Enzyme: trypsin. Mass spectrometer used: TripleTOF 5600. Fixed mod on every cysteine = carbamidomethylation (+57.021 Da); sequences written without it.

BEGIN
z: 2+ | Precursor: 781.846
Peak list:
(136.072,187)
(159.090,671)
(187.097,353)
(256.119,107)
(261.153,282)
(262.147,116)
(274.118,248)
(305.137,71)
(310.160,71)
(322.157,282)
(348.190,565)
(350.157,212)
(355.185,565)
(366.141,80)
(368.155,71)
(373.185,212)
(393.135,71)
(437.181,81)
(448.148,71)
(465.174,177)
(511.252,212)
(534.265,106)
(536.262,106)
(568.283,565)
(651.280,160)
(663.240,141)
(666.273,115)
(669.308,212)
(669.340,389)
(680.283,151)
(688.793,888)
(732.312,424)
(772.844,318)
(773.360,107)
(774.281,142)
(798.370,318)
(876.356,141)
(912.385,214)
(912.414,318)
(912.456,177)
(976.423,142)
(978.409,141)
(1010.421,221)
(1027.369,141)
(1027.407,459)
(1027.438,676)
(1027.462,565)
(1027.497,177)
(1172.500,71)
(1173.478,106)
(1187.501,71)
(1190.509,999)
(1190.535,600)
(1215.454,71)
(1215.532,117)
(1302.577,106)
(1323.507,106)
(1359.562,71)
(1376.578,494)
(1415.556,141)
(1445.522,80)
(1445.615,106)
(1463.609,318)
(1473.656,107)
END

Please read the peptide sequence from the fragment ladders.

The 2+ precursor ion, m/z 781.846, has neutral mass 1561.677 Da.

In the y series, reading runs from the C-terminus and begins at water plus a proton (19.018):
y2 261.153: +242.135 = a gap, perhaps E + L/I, or K + N
y3 348.190: +87.037 = S
y4 511.252: +163.062 = Y
y5 568.283: +57.031 = G
y7 798.370: +230.087 = a gap, perhaps E + T
y8 912.414: +114.044 = N
y9 1027.438: +115.024 = D
y10 1190.509: +163.071 = Y
y11 1376.578: +186.069 = W
y12 1463.609: +87.031 = S
Remaining mass between the last y ion and MH+: 99.08 = V

We read the b series from the N-terminus, starting from a proton (1.007):
b 373.185: +372.178 = possibly W + W
b 651.280: +278.095 = a gap, perhaps D + Y, or F + M, or M + M(+15.99)

Reading, N- to C-terminus: VSWYDN<230.087>GYS<242.135> (unresolved stretches are given as masses).

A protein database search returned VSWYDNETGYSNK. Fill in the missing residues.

Gap 230.087 -> ET (230.090)
Gap 242.135 -> NK (242.138)
Whole peptide: calculated 1561.669 Da, measured 1561.677.

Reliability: high, 99%
Explained peaks:
261.153  y2
348.190  y3
511.252  y4
568.283  y5
669.308  y6
798.370  y7
912.414  y8
1027.438  y9
1190.509  y10
1376.578  y11
688.793  y11 2+
1463.609  y12
732.312  y12 2+
373.185  b3
651.280  b5
1010.421  y9-NH3
1172.500  y10-H2O
1173.478  y10-NH3
1359.562  y11-NH3
680.283  y11-NH3 2+
1445.615  y12-H2O
876.356  b7-H2O
772.844  precursor-H2O 2+
274.118  internal SW
437.181  internal SWY
159.090  imm. W